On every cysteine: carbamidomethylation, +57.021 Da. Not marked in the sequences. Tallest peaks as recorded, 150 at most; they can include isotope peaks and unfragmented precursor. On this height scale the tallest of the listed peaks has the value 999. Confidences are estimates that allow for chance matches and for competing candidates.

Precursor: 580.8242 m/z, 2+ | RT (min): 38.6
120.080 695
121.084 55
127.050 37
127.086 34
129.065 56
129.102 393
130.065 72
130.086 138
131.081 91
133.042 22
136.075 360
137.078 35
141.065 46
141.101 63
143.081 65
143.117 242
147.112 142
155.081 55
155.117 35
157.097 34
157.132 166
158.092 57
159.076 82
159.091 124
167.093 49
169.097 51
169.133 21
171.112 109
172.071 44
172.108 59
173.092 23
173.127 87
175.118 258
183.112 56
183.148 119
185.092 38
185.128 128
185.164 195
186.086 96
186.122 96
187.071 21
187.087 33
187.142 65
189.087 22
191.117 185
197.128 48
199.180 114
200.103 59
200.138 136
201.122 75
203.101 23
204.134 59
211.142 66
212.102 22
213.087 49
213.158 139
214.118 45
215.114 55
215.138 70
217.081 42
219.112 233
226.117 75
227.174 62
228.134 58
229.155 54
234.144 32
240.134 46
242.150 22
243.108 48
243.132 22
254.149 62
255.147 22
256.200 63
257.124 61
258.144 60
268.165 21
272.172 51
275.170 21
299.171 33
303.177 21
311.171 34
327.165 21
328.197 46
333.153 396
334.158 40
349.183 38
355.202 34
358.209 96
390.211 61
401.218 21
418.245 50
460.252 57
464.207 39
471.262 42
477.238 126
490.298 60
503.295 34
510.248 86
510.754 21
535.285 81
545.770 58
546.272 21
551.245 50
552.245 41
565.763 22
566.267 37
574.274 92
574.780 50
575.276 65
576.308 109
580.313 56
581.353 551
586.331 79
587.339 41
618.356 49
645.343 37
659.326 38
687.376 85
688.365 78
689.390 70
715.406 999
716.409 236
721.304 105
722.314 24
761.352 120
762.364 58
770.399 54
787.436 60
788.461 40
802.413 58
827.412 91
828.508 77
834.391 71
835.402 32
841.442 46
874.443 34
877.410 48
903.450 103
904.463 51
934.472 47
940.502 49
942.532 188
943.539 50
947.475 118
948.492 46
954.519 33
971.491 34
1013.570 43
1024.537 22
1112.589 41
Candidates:
1) FANLPQTTIR [near certain, 99%]
Calculated mass: 1159.6350 Da; Matched intensity: 29%; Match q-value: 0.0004; Source protein: Signal recognition particle receptor subunit beta (PTTT1_LOCUS54853, A0A8J9SH70); Residues: 22-31; Organism: Phaeodactylum tricornutum; Residues the ladder does not order: T7-I9
Ion assignments: 175.118 = y1 +R; 490.298 = y4 +TTI; 618.356 = y5 +Q; 715.406 = y6 +P; 358.209 = y6++; 942.532 = y8 +NL; 1013.570 = y9 +A; 219.112 = b2 +FA; 333.153 = b3 +N; 158.092 = y1-NH3; 191.117 = a2; 299.171 = internal ANL; 327.165 = internal PQT; 120.080 = immonium F; 121.084 = immonium F M+1; 334.158 = b3 M+1; 716.409 = y6 M+1; 943.539 = y8 M+1

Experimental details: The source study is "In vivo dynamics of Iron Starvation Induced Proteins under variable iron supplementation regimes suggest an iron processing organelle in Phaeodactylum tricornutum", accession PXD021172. Sample from Phaeodactylum tricornutum. Conditions of this sample: material: cells. Protein cleavage by trypsin. Instrument: Q Exactive Plus.